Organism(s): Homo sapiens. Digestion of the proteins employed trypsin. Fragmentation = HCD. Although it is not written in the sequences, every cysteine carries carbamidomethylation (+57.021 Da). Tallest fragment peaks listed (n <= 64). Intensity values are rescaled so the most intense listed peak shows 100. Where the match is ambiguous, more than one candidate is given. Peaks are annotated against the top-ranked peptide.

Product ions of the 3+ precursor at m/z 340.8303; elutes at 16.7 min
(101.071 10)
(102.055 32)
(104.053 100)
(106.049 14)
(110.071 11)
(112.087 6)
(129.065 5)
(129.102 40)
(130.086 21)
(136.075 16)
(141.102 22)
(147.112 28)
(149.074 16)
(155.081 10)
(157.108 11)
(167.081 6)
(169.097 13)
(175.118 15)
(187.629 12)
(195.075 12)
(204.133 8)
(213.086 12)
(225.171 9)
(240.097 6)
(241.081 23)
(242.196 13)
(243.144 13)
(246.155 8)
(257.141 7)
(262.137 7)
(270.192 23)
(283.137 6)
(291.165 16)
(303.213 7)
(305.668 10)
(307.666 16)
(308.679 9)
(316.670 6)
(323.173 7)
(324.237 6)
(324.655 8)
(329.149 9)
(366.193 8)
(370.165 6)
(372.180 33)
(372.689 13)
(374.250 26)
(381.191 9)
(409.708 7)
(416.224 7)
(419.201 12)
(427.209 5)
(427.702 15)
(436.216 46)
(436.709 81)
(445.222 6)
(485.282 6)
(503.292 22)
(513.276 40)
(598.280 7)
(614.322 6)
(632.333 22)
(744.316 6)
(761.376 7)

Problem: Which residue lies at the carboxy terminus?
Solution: Lysine [K].

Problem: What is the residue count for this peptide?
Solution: The peptide has 8 residues.

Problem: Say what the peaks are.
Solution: 147.112 [y1], 303.213 [y2], 374.250 [y3], 187.629 [y3^2+], 503.292 [y4], 632.333 [y5], 316.670 [y5^2+], 761.376 [y6], 381.191 [y6^2+], 445.222 [y7^2+], 129.102 [y1-H2O], 130.086 [y1-NH3], 485.282 [y4-H2O], 243.144 [y4-H2O^2+], 614.322 [y5-H2O], 307.666 [y5-H2O^2+], 436.216 [y7-H2O^2+], 436.709 [y7-NH3^2+], 101.071 [immonium Q], 102.055 [immonium E], 104.053 [immonium M], 112.087 [immonium R-NH3]

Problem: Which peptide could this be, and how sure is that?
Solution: MQEEEARK
ID confidence: 99%
Other contenders: none found

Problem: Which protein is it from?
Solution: Protein scribble homolog (SCRIB, Q14160), residues 1388 to 1395.

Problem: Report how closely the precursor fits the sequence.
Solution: The m/z should be 340.8308 in theory, so the error is -1.5 ppm.

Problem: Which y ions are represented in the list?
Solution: y1, y2, y3, y4, y5, y6 and y7.